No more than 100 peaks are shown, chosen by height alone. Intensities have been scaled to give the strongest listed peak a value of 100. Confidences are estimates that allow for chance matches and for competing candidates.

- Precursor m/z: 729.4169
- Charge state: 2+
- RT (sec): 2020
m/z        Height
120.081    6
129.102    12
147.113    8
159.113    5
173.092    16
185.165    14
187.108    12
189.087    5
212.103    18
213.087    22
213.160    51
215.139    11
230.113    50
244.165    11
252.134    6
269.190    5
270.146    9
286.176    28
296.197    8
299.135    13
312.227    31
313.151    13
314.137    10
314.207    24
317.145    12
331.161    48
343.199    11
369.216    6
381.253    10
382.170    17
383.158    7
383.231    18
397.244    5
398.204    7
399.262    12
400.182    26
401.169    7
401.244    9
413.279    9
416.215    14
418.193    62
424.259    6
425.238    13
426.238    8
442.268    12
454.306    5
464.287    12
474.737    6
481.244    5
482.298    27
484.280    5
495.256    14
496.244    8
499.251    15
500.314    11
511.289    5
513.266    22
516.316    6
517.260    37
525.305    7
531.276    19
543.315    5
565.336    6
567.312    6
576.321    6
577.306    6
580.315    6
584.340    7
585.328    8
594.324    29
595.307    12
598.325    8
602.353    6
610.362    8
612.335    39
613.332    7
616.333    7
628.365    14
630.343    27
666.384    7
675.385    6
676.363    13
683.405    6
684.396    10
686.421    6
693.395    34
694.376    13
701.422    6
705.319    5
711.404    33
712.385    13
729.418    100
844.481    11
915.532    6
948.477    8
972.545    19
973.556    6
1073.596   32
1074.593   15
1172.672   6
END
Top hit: TALVTGASAGLGAAVAK (highly likely)
Modified residues: none
Cleavages seen: 8 of 16
Precursor neutral mass: 1456.819 Da
Fragment ions:
129.102 → y1-H2O
147.113 → y1
173.092 → b2
286.176 → b3
442.268 → y5-NH3
516.316 → y6
525.305 → b6-H2O
543.315 → b6
686.421 → y8
729.418 → precursor(2+)
915.532 → y11
972.545 → y12
973.556 → y12 M+1
1073.596 → y13
1074.593 → y13 M+1
1172.672 → y14

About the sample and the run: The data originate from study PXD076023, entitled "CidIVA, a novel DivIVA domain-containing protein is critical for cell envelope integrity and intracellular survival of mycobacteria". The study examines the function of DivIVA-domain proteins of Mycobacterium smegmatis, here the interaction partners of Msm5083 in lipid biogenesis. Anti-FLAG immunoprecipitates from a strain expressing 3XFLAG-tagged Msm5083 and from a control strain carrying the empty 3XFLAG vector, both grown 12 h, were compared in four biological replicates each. Conditions of this sample: organism: Mycobacterium smegmatis; material: cell lysate immunoprecipitate; treatment: anti-FLAG pull-down; time: 12 h growth. Protease used: trypsin. Acquired on orbitrap with HCD.